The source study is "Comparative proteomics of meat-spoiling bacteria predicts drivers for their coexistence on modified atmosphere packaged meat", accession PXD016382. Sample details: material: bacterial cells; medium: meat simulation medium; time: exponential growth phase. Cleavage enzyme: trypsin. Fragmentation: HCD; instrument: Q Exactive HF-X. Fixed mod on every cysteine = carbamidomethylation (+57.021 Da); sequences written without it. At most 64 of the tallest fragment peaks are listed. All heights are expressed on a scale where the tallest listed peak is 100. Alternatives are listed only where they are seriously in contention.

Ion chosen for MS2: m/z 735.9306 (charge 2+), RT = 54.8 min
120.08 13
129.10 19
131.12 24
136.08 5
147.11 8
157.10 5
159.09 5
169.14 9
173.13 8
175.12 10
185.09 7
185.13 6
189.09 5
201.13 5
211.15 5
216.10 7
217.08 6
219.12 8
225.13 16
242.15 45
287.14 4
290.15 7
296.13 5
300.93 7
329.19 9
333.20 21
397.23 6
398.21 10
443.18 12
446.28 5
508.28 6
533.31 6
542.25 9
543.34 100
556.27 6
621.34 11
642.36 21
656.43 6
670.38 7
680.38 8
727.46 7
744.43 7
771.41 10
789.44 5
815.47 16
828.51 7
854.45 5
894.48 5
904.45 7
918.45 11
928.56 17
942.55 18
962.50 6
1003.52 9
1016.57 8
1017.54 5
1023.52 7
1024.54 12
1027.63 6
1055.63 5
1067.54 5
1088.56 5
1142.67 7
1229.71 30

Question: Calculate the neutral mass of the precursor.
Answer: That works out to 1469.847 Da: (m/z − 1.00728) × 2.

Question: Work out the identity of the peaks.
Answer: 129.10 (y1-H2O); 147.11 (y1); 159.09 (immonium W); 173.13 (int(SI-CO)); 185.13 (int(AI)); 201.13 (int(SI)); 211.15 (int(IP)); 216.10 (int(QS)); 225.13 (b2-NH3); 242.15 (b2); 287.14 (int(NTA)); 329.19 (b3); 333.20 (y2); 397.23 (int(PLW)); 398.21 (b4-H2O); 446.28 (y3); 543.34 (y4); 656.43 (y5); 670.38 (y12-H2O²⁺); 727.46 (y6); 828.51 (y7); 942.55 (y8); 1055.63 (y9); 1142.67 (y10); 1229.71 (y11)

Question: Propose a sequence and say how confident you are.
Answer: IQSSINTAIPLWK, 0.99

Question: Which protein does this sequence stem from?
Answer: Toxic anion resistance protein (CKN69_12055, A0A2R8A1V5, Carnobacterium divergens), residues 283 to 295 (shared; other genes: 2).

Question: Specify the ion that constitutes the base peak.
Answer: The peak at m/z 543.34 is the ion y4, which here means the last 4 residues (PLWK), charge 1+.

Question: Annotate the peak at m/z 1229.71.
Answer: m/z 1229.71 is labelled y11, which refers to the last 11 residues (SSINTAIPLWK), charge 1+.

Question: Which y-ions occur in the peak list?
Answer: y1, y2, y3, y4, y5, y6, y7, y8, y9, y10 and y11.